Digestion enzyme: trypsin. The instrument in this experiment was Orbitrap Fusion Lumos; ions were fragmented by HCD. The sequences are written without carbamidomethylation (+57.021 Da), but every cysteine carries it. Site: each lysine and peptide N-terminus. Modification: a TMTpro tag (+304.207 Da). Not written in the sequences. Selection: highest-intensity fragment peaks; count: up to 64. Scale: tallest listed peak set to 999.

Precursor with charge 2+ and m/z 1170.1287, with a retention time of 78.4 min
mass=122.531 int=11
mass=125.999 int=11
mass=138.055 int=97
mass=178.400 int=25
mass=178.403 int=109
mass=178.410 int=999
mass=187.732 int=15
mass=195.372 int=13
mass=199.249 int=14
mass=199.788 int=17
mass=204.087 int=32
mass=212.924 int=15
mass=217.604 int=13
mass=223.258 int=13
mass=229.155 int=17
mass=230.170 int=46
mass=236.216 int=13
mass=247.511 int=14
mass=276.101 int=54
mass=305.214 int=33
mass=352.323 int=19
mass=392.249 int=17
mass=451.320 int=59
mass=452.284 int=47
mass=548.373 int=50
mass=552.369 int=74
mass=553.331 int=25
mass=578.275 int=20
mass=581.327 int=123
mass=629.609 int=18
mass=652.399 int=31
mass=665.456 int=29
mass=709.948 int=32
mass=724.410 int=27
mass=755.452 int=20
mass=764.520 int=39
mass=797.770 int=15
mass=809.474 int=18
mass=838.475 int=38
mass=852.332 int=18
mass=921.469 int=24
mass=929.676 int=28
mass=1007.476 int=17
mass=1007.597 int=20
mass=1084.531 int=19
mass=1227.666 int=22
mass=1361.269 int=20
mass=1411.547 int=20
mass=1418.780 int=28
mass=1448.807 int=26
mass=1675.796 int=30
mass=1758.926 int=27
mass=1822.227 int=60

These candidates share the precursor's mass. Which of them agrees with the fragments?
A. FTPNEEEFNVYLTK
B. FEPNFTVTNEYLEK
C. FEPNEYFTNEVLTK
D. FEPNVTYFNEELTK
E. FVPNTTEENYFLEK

C (FEPNEYFTNEVLTK). Looking at matched b and y ions, we get 5 for A, 4 for B, 11 for C, 6 for D and 2 for E.

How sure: 99%
Peak annotations:
581.327,b2
552.369,y2
451.320,y1
452.284,b1
764.520,y4
305.214,tag ion
665.456,y3
1418.780,y9
1758.926,y12
553.331,a2
921.469,b5
1007.597,y6
1084.531,b6